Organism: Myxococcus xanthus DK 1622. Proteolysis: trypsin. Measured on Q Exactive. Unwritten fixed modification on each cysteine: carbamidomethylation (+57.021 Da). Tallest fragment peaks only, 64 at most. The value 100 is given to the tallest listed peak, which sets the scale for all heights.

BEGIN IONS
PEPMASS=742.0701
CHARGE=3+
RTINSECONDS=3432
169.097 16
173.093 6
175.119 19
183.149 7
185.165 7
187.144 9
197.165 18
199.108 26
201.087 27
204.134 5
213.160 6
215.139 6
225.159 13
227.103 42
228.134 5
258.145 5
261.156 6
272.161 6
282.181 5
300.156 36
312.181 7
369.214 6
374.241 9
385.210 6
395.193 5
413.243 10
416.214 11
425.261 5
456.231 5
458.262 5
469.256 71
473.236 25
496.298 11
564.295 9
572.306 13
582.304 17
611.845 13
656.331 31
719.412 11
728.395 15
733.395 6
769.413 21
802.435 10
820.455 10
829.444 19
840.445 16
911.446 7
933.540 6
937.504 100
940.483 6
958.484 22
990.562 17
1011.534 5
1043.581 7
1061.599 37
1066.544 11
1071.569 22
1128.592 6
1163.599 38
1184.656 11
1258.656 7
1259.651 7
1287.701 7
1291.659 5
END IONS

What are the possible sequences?
KYVQTVTLGAPEPAICALHR
Reliability: very high

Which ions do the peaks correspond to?
169.097 is AP internal; 175.119 is y1; 187.144 is TL-CO internal; 199.108 is PE-CO internal; 215.139 is TL internal; 227.103 is PE internal; 228.134 is VQ internal; 272.161 is TLG internal; 282.181 is PAI internal; 312.181 is y2; 385.210 is y6²⁺; 395.193 is APEP internal; 425.261 is y3; 469.256 is y8²⁺; 496.298 is y4; 582.304 is y10²⁺; 656.331 is y5; 719.412 is b6; 728.395 is b14²⁺; 769.413 is y6; 820.455 is b7; 840.445 is y7; 933.540 is b8; 937.504 is y8; 990.562 is b9; 1043.581 is b10-H2O; 1061.599 is b10; 1066.544 is y9; 1163.599 is y10; 1287.701 is b12; 1291.659 is y12

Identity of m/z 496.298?
At m/z 496.298 the ion is y4, which denotes the last 4 residues (ALHR), charge 1+.